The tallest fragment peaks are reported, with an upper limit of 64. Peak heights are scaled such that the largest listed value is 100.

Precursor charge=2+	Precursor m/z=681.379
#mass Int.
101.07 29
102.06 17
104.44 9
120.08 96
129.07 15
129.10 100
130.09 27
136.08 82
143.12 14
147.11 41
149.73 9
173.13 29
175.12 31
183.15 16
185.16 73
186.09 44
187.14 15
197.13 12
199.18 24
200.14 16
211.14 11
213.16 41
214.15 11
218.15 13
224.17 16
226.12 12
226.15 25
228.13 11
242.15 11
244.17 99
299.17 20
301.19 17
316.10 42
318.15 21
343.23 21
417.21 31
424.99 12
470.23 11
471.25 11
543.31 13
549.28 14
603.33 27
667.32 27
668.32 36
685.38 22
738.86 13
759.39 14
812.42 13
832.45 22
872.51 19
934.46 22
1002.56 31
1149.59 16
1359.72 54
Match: IVM[+15.9949]GLFGE[+57.0215]VVPK, probability 70%
Annotation: {"imm. F": 120.08, "y1-H2O": 129.10, "y1-NH3": 130.09, "y1": 147.11, "a2": 185.16, "b2": 213.16, "y2-H2O": 226.15, "y2": 244.17, "internal M[+15.9949]GL": 318.15, "y3": 343.23, "b4": 417.21, "y6": 685.38, "y7": 832.45, "y9": 1002.56, "y10": 1149.59}

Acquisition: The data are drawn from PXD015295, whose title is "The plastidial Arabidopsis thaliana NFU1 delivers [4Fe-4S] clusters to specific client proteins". The specimen is from Arabidopsis thaliana. Cleaved with trypsin. Which instrument? Q Exactive. These are deconvoluted peaks, so an ion of higher charge, the precursor included, can appear at its 1+ m/z.